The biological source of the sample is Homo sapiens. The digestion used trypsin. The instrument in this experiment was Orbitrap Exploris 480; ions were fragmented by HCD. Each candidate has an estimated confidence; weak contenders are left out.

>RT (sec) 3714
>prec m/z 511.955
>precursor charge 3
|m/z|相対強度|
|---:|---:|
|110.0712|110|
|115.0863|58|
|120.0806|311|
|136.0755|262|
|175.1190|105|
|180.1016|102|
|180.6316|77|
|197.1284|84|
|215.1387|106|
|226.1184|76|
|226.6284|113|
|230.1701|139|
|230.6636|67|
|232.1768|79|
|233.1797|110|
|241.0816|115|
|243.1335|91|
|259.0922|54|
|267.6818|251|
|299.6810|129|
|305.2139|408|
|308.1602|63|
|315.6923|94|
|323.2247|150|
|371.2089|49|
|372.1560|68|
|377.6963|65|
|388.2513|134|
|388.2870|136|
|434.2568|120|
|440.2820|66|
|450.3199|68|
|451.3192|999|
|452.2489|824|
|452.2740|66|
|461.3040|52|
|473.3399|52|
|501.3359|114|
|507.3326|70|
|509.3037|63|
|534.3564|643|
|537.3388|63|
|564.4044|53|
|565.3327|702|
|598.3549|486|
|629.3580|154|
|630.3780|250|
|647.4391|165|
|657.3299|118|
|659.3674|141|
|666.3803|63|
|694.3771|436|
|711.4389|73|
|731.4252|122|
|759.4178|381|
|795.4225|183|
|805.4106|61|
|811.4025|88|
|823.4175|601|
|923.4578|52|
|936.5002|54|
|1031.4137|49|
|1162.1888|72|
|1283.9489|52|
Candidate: [TMTpro]-M[Oxidation]LEEIM[Oxidation]K[TMTpro] (prob. 0.99)
Modified residues: a TMTpro tag on the N-terminus, oxidation on M1, oxidation on M6 and a TMTpro tag on K7; Chemical formula: C54[13C]14H118N10[15N]4O20S2; Organism: Homo sapiens; Measured neutral mass: 1532.843 Da; Stretches of unproven order: none
Marked peaks:
215.1387: int LE-CO
241.0816: int EE-H2O
243.1335: int LE
259.0922: int EE
267.6818: y2-CH4SO 2+
299.6810: y2 2+
305.2139: cleaved tag
451.3192: y1
452.2489: b1
501.3359: b2-CH4SO
534.3564: y2-CH4SO
537.3388: a2
565.3327: b2
598.3549: y2
630.3780: b3-CH4SO
647.4391: y3-CH4SO
666.3803: a3
694.3771: b3
711.4389: y3
759.4178: b4-CH4SO
795.4225: a4
805.4106: b4-H2O
823.4175: b4
936.5002: b5